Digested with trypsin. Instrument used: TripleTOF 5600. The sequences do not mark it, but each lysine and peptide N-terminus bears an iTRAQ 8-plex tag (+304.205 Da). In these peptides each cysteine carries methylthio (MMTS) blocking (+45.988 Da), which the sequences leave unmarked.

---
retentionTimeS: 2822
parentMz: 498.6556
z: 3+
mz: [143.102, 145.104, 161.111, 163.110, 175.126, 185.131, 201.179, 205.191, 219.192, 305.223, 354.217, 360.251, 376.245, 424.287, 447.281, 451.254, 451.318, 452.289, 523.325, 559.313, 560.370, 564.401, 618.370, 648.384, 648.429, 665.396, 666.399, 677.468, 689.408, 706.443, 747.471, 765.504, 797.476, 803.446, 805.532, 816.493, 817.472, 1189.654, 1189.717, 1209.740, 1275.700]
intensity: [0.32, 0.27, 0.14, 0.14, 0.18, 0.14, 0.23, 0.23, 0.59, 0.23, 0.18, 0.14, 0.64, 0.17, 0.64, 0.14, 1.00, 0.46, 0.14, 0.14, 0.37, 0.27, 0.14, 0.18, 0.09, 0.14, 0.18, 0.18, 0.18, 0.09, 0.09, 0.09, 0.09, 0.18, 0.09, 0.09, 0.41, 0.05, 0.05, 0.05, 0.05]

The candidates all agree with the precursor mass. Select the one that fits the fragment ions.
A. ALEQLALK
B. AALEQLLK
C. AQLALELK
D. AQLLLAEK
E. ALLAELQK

B = AALEQLLK.

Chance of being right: 0.99
Peak identities: {"376.25": "b1", "447.28": "b2", "451.32": "y1", "560.37": "b3", "564.40": "y2", "689.41": "b4", "747.47": "prec²⁺", "805.53": "y4", "817.47": "b5"}